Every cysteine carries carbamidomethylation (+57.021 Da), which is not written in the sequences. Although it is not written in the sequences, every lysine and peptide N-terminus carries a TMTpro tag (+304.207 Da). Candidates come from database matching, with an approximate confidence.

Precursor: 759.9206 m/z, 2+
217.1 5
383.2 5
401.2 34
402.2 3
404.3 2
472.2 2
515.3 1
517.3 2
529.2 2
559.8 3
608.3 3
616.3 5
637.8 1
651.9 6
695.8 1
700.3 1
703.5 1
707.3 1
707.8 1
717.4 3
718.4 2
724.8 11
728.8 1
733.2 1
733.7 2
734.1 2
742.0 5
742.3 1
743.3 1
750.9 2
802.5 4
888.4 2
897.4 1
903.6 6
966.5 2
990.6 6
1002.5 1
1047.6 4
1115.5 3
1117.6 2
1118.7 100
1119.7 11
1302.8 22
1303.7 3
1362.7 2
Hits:
* VIGEVTSGAPSPT (prob. 99%)
Elemental formula: C60[13C]7H112N14[15N]2O23; Monoisotopic mass: 1517.8262 Da; Precursor error: +0.3 ppm; Matched intensity: 80%; Backbone bonds with an ion: 8 of 12; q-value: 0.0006; Precursor neutral mass: 1517.827 Da
Fragment annotation: 217.1 [y2], 383.2 [y4-H2O], 401.2 [y4], 402.2 [y4 iso1], 404.3 [b1], 517.3 [b2], 529.2 [y6], 616.3 [y7], 717.4 [y8], 718.4 [y8 iso1], 750.9 [precursor-H2O^2], 802.5 [b5], 903.6 [b6], 990.6 [b7], 1047.6 [b8], 1115.5 [y12], 1118.7 [b9], 1119.7 [b9 iso1], 1302.8 [b11], 1303.7 [b11 iso1]

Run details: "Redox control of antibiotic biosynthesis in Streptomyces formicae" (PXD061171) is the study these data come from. The sample derives from Streptomyces formicae. Recorded for this sample: material: whole-cell biomass; medium: SFM agar; time: 5 days growth. The enzyme used for digestion was trypsin. Setup: Orbitrap Eclipse, CID. Fragment masses are of low resolution, good to about 0.5 m/z.